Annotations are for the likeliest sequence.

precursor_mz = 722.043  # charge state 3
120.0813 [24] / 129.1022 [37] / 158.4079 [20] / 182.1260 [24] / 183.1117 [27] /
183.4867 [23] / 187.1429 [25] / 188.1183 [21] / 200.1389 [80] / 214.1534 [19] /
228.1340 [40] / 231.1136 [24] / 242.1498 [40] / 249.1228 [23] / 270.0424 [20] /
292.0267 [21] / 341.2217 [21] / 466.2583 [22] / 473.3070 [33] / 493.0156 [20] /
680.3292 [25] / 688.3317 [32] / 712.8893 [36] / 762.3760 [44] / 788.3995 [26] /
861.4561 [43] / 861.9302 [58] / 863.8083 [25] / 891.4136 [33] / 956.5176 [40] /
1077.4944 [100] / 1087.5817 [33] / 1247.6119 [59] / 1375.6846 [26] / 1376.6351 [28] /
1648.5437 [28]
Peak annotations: y(4) at 473.3070; y(6) +C(cam)E at 762.3760; y(7) +E at 891.4136; y(8) +W at 1077.4944; y(10) +GI at 1247.6119; y(11) +Q at 1375.6846; y(11)(2+) at 688.3317; y(13)(2+) +TV at 788.3995; y(14)(2+) +F at 861.9302; b(2) +QV at 228.1340; y(1)-H2O at 129.1022; b(9)-H2O at 956.5176; a(2) at 200.1389; internal-FT-H2O at 231.1136; internal-FT at 249.1228; imm(F) at 120.0813
Rank 1: QVTLFTVQGIWEC(cam)EPTKK (confidence 99%)
Calculated monoisotopic mass: 2163.1034 Da
Share of listed intensity explained: 57%
Cleavages seen: 9 of 17
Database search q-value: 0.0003
Species: Caenorhabditis elegans
Observed mass: 2163.107 Da
Residues the ladder does not order: Q1-V2, T3-L4, T6-V7, G9-I10, C13-E14, P15-K18

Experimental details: The sample was sourced from Caenorhabditis elegans. Recorded for this sample: material: embryos; treatment: heat stress (26 °C); extract: GFP-Trap immunoprecipitation. Digest: trypsin. How were the spectra acquired? On Orbitrap Exploris 480, using HCD.